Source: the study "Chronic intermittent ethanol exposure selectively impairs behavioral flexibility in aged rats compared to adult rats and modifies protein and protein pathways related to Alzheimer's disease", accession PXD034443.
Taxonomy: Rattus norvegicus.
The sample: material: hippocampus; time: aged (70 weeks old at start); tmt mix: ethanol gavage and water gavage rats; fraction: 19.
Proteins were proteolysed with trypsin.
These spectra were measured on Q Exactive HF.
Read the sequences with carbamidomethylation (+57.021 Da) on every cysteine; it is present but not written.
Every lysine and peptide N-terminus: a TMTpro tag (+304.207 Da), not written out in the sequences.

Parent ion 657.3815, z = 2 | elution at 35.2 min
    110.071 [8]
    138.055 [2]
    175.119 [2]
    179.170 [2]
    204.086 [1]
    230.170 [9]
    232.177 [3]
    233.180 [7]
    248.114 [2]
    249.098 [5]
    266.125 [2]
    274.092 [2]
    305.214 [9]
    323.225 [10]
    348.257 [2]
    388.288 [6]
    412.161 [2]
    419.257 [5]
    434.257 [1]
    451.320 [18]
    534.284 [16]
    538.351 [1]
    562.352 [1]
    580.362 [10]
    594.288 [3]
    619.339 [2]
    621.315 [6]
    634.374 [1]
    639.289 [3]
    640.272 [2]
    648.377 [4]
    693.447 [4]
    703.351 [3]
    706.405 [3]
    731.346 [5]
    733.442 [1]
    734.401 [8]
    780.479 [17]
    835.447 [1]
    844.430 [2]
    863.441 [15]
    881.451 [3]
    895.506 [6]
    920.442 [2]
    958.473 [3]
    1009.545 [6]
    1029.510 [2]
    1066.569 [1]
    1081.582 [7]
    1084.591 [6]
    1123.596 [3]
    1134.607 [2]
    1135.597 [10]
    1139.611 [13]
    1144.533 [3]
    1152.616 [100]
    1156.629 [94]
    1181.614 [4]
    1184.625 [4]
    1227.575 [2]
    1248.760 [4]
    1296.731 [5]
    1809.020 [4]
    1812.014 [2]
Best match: GGDSLEK (98%)
Modifications: only the fixed ones; Theoretical neutral mass: 1312.7484 Da; Precursor error: +0.1 ppm; Intensity explained: 25%; Bonds covered: 5 of 6; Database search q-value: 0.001; From protein: Similar to human chromosome 4 open reading frame 54 (C2h4orf54, A0A8I5XZX9); Residues: 1141-1147; Species: Rattus norvegicus; Precursor neutral mass: 1312.748 Da
Peak annotations: 305.214 tag ion, 419.257 b2, 451.320 y1, 534.284 b3, 562.352 y2-H2O, 580.362 y2, 621.315 b4, 648.377 precursor-H2O++, 693.447 y3, 706.405 a5, 734.401 b5, 780.479 y4, 835.447 a6, 863.441 b6, 895.506 y5